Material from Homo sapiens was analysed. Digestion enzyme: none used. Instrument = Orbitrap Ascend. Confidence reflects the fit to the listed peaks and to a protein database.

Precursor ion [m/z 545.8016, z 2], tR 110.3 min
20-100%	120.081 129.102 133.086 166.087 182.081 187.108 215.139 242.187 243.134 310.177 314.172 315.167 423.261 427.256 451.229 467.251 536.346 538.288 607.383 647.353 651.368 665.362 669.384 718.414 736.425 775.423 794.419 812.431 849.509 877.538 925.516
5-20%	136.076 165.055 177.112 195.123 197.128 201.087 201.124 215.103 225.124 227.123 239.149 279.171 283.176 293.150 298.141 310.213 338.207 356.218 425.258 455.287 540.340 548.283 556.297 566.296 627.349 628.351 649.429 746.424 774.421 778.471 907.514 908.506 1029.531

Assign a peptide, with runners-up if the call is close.
EVVHTVFLF 98%

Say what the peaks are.
  166.087 y1
  279.171 y2
  566.296 b5
  665.362 b6
  812.431 b7
  925.516 b8
  310.177 b3-H2O
  548.283 b5-H2O
  647.353 b6-H2O
  794.419 b7-H2O
  907.514 b8-H2O
  201.124 a2
  120.081 imm(F)
Probably mixed in: ELIEALLKY (2+), giving y1 182.081, b2 243.134, b3 356.218, y3 423.261, y4 536.346, b5 556.297, y5 607.383, b6 669.384, y6 736.425, y7 849.509